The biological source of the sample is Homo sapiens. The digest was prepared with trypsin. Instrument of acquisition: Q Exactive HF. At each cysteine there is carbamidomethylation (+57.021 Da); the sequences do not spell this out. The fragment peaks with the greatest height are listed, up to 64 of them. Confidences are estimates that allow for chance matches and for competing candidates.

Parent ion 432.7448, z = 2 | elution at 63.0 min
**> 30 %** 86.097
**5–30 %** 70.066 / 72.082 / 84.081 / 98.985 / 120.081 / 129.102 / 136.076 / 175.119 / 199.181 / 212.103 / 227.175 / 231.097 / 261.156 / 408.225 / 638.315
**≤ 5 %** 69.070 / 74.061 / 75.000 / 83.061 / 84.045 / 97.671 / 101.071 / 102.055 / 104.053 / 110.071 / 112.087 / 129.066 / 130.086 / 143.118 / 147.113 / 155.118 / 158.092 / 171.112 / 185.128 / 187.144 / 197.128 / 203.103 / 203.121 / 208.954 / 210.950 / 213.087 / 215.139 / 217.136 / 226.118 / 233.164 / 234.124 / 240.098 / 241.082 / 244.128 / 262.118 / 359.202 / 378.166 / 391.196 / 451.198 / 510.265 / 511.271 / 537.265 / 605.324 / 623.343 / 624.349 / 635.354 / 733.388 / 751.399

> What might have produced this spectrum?
LLTEFNK - 0.99

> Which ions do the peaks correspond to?
  74.061 Imm-T
  84.045 Imm-E-H2O
  84.081 Imm-K-NH3
  86.097 Imm-L/I
  102.055 Imm-E
  120.081 Imm-F
  129.102 y1-H2O
  130.086 y1-NH3
  147.113 y1
  187.144 int LT-CO
  197.128 int LT-H2O
  199.181 a2
  203.103 int TE-CO
  213.087 int TE-H2O
  215.139 int LT
  227.175 b2
  231.097 int TE
  234.124 int FN-CO
  244.128 y2-NH3
  261.156 y2
  262.118 int FN
  378.166 int TEF
  391.196 y3-NH3
  408.225 y3
  537.265 y4
  638.315 y5
  733.388 y6-H2O
  751.399 y6

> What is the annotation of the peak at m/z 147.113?
The peak at m/z 147.113 is assigned to y1, which represents the last residue (K), charge 1+.

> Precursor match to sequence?
From the calculated m/z, 432.7449, an error of -0.3 ppm follows.

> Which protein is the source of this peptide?
Serpin B3 (SERPINB3, P29508), residues 88 to 94; number of other genes with the same peptide: 1.

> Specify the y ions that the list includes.
y1, y2, y3, y4, y5 and y6.